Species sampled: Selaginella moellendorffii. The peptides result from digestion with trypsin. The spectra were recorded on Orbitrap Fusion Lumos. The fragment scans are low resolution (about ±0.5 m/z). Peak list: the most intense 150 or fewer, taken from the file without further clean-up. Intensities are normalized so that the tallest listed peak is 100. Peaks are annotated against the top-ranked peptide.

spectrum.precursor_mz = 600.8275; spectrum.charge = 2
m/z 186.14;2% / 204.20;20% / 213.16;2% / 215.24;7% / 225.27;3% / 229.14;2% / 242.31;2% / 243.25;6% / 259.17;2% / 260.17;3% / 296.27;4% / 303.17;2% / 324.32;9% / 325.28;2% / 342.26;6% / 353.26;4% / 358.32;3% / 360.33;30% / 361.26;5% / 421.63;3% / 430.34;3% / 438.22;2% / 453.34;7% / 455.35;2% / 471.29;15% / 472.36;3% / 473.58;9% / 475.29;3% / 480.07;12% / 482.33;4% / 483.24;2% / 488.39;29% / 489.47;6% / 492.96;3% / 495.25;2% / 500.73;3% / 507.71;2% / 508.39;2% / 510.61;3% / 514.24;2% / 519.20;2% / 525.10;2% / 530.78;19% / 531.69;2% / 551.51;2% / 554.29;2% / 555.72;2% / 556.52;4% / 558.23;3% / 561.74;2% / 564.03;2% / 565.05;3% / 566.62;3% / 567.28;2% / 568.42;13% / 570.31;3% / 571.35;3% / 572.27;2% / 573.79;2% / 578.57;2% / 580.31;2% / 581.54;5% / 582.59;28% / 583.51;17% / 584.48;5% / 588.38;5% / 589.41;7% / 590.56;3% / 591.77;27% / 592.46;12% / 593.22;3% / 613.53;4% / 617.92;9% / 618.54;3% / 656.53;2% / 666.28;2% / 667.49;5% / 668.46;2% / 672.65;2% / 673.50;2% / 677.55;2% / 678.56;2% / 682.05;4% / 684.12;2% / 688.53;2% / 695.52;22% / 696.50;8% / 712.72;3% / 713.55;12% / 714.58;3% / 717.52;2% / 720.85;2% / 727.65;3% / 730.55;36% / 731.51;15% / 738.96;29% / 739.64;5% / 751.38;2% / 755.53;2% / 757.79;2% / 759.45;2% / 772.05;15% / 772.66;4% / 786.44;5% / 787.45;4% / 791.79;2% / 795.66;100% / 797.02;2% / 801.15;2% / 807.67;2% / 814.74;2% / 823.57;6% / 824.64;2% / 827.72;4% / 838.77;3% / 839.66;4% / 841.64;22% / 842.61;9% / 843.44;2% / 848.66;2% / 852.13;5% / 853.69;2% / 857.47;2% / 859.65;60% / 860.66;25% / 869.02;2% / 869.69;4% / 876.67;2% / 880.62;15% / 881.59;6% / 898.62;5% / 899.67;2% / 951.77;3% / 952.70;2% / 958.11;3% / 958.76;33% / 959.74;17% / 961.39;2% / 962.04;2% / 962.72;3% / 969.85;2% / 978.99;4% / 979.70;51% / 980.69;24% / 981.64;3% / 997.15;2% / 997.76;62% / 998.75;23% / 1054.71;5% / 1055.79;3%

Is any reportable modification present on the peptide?
None to report.

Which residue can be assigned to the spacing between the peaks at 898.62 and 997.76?
Here the gap is 99.14, a match for valine (V) with its residue mass of 99.07.

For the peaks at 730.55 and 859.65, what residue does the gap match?
A gap of 129.10 fits glutamate (E), residue mass 129.04.

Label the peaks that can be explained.
| m/z | ion |
|---|---|
| 997.76 | b9 |
| 859.65 | y8 |
| 979.70 | b9-H2O |
| 730.55 | y7 |
| 958.76 | y9 |
| 360.33 | y4 |
| 488.39 | y5 |
| 591.77 | precursor-H2O++ |
| 860.66 | y8 M+1 |
| 998.75 | b9 M+1 |
| 695.52 | b6-H2O |
| 841.64 | b7 |
| 204.20 | y2 |
| 959.74 | y9 M+1 |
| 731.51 | y7 M+1 |
| 880.62 | b8-H2O |
| 471.29 | b4 |
| 480.07 | y9++ |
| 713.55 | b6 |
| 324.32 | b3-H2O |
| 842.61 | b7 M+1 |
| 696.50 | b6-H2O M+1 |
| 453.34 | b4-H2O |
| 215.24 | a2 |
| 243.25 | b2 |
| 489.47 | y5 M+1 |
| 823.57 | b7-H2O |
| 898.62 | b8 |
| 361.26 | y4 M+1 |
| 225.27 | b2-H2O |
| 714.58 | b6 M+1 |
| 472.36 | b4 M+1 |
| 899.67 | b8 M+1 |

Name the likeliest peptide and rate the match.
ELVEEIQGVGK
Confidence: 99%

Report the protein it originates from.
Rhodanese domain-containing protein (SELMODRAFT_441569, D8RKQ7), residues 341 to 351; number of other genes with the same peptide: 1.

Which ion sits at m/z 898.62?
The peak at m/z 898.62 is assigned to b8, which represents the first 8 residues (ELVEEIQG), charge 1+.

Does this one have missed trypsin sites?
No missed sites.

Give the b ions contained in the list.
b2, b4, b6, b7, b8 and b9.